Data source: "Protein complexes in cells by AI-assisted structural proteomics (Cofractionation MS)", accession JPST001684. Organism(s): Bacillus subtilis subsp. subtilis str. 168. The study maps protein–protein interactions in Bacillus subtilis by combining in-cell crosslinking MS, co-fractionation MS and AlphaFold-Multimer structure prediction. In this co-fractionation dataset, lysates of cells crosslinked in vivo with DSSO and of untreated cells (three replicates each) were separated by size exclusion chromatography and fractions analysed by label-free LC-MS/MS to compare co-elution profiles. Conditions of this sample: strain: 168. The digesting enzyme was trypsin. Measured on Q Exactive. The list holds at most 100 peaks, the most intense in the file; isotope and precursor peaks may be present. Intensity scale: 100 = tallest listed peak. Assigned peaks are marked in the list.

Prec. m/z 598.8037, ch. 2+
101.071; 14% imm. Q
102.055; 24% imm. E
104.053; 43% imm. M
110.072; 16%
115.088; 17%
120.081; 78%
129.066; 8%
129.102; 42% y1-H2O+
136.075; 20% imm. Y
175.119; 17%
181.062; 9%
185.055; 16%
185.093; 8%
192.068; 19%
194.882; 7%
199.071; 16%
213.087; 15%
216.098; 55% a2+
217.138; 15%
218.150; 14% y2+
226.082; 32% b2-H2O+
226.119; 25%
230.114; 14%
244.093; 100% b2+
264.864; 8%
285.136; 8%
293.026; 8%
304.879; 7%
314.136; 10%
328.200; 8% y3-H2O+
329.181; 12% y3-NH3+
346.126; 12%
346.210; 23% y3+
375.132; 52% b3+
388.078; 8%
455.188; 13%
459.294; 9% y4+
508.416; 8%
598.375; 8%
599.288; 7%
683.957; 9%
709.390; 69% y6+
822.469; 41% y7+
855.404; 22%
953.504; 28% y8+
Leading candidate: NEMISYIQAK 99%
Mods: none | Molecular formula: C52H85N13O17S | Precursor mass error: +1.8 ppm | Share of listed intensity explained: 59% | Cleavages seen: 6 of 9 | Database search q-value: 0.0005 | Species: Bacillus subtilis | Observed mass: 1195.593 Da